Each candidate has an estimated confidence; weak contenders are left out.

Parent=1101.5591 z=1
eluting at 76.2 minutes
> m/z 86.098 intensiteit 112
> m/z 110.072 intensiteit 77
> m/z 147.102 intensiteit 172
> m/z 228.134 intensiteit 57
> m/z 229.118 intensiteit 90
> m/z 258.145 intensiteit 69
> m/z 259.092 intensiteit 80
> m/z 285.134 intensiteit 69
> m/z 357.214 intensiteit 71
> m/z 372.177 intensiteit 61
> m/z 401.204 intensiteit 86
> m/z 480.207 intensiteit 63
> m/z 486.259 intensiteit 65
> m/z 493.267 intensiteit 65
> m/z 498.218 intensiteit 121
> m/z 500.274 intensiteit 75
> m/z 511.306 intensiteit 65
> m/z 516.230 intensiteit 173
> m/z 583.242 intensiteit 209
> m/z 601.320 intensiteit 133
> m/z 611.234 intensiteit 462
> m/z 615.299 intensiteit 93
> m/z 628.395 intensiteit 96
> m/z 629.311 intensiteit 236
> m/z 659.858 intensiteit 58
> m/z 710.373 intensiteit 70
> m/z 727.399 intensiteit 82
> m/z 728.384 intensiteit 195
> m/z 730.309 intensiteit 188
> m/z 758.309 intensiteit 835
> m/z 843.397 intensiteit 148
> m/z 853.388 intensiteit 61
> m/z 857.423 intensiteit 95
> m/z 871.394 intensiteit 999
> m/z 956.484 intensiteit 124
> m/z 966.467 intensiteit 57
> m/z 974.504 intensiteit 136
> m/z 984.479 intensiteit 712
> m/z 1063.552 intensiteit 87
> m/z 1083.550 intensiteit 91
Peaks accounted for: 611.234 -> b5, 758.309 -> b6 +F, 871.394 -> b7 +L, 984.479 -> b8 +I, 853.388 -> b7-18, 966.467 -> b8-18, 843.397 -> a7, 956.484 -> a8, 1083.550 -> prec-18, 285.134 -> internal HF, 511.306 -> internal HFLI, 86.098 -> L/I immonium, 110.072 -> H immonium
Putative peptide: SEQEHFLIV
Estimated confidence: 0.95
Mods: none
Formula: C50H76N12O16
Calculated mass: 1100.5502 Da
Explained intensity: 57%
Protein's organism: Homo sapiens
Neutral mass: 1100.552 Da

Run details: In terms of species, the sample is from Homo sapiens. Sample details: strain: HMy2.C1R transfected with HLA-B*40:02; material: B lymphoblastoid cells; extract: HLA class I-bound peptides (W6/32 immunoaffinity, acid elution). Take into account that no protease digestion was applied to these peptides. Instrument used: Q Exactive. Fragmentation used: HCD.